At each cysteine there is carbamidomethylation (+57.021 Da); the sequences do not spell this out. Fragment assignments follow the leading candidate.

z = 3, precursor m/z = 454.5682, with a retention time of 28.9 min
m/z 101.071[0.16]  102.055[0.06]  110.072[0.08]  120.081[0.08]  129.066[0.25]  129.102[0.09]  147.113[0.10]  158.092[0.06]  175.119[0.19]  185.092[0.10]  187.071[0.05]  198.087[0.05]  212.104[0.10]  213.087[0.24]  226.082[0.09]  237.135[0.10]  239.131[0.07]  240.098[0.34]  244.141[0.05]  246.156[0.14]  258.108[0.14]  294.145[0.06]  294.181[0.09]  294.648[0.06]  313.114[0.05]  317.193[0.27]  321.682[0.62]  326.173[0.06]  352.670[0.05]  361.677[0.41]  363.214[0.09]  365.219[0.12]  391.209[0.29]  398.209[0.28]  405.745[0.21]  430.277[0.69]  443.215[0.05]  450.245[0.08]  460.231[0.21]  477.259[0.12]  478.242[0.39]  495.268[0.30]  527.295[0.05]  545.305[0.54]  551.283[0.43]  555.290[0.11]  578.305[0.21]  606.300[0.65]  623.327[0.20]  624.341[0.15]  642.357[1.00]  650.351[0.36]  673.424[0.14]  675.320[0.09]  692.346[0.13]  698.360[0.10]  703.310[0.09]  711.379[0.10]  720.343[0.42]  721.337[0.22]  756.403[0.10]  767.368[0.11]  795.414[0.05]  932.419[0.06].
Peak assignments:
imm(Q) 101.071
imm(F) 120.081
y1-NH3 158.092
y1 175.119
int(PD-CO) 185.092
int(NP) 212.104
int(PD) 213.087
b2 244.141
y2 246.156
b5-H2O++ 294.648
y3 317.193
y6++ 321.682
int(PDL) 326.173
a3 363.214
b3 391.209
y4 430.277
a4 450.245
b4-H2O 460.231
b4 478.242
y5-H2O 527.295
y5 545.305
a5 578.305
b5 606.300
y6-H2O 624.341
y6 642.357
a6 692.346
b6-NH3 703.310
b6 720.343
y7 756.403
b8 932.419
Interpretation: RSFSQNPDLAAR
P(correct): 0.99
Modified residues: none
Monoisotopic mass: 1360.6848 Da
Mass error: -1.5 ppm
Share of listed intensity explained: 59%
Bonds covered: 10 of 11
Residues whose order the peaks leave open: R1-S2

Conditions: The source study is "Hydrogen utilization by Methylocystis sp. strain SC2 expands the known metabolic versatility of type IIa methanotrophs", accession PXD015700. Taxon: Methylocystis hydrogenophila. Experimental condition: strain: SC2; material: cells. Digestion: trypsin. Instrument = Q Exactive.